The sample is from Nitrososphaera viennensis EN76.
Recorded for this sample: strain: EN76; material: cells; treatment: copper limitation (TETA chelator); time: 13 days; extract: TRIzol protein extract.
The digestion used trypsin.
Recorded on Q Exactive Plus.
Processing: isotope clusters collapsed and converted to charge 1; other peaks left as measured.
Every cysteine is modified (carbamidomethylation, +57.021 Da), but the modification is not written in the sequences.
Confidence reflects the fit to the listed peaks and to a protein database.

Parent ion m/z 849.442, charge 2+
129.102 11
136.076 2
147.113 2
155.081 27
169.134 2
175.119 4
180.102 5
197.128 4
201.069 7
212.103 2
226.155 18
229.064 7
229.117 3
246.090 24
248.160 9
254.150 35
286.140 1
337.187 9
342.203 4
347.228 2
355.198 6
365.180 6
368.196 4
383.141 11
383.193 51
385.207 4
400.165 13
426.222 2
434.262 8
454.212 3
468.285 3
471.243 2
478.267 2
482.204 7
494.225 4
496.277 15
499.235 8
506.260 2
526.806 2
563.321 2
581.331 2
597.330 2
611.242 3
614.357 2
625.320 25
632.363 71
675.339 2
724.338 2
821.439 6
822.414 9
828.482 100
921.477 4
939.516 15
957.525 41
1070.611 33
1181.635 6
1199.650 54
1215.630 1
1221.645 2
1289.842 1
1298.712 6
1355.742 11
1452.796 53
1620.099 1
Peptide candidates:
1) MNPGVEIEPVPTSVTK	0.99
Formula: C74H124N18O25S
Calculated monoisotopic mass: 1696.8706 Da
Explained intensity: 87%
Cleavages seen: 12 of 15
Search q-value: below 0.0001
Taxon: Nitrososphaera viennensis
Precursor neutral mass: 1696.869 Da
Order not fixed by the main ion series: M1-N2, P9-V10, P11-T12
Assignments: y1-H2O (129.102) | y1 (147.113) | internal PG (155.081) | internal PV-CO (169.134) | internal PV (197.128) | internal NP (212.103) | b2-NH3 (229.064) | internal VE (229.117) | b2 (246.090) | y2 (248.160) | internal PGV (254.150) | internal GVE (286.140) | internal VEI (342.203) | y3 (347.228) | internal NPGV (368.196) | b4-NH3 (383.141) | internal PGVE (383.193) | internal VPTS (385.207) | b4 (400.165) | y4 (434.262) | internal VEIE (471.243) | b5-NH3 (482.204) | internal PGVEI (496.277) | b5 (499.235) | y10-H2O^2 (526.806) | internal PVPTSV (581.331) | y6-H2O (614.357) | internal PGVEIE (625.320) | y6 (632.363) | b7-NH3 (724.338) | y8 (828.482) | y9-H2O (939.516) | y9 (957.525) | y10 (1070.611) | y11-H2O (1181.635) | y11 (1199.650) | y12 (1298.712) | y13 (1355.742) | y14 (1452.796)